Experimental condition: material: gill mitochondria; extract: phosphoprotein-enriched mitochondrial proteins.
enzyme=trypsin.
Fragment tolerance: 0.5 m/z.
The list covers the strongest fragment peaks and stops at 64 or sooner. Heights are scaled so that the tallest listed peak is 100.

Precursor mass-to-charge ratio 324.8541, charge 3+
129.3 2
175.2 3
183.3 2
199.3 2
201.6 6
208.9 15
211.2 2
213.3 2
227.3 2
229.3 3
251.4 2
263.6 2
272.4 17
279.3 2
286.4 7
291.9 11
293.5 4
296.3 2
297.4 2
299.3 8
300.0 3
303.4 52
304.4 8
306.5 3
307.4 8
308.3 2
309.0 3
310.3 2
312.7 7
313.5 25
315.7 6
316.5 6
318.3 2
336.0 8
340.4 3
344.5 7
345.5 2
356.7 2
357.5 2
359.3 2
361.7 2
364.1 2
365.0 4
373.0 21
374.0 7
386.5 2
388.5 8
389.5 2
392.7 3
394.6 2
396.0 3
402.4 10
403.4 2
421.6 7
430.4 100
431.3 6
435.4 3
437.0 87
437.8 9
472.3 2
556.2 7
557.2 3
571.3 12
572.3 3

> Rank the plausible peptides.
  LDKDVVQR: 99%

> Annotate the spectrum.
{"175.2": "y1", "229.3": "b2", "303.4": "y2", "373.0": "y6(2+)", "402.4": "y3", "403.4": "y3 isotope", "430.4": "y7(2+)", "571.3": "b5", "572.3": "b5 isotope"}

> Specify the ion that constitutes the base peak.
The peak at m/z 430.4 is y7(2+): the last 7 residues (DKDVVQR), charge 2+.

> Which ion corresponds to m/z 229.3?
You are looking at b2 at m/z 229.3, which corresponds to the first 2 residues (LD), charge 1+.

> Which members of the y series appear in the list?
y1, y2, y3, y6 and y7.

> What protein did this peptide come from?
glutamate synthase (NADH) (CGI_10021435, K1QJR6), residues 1903 to 1910 (not unique: other genes encoding it, 2).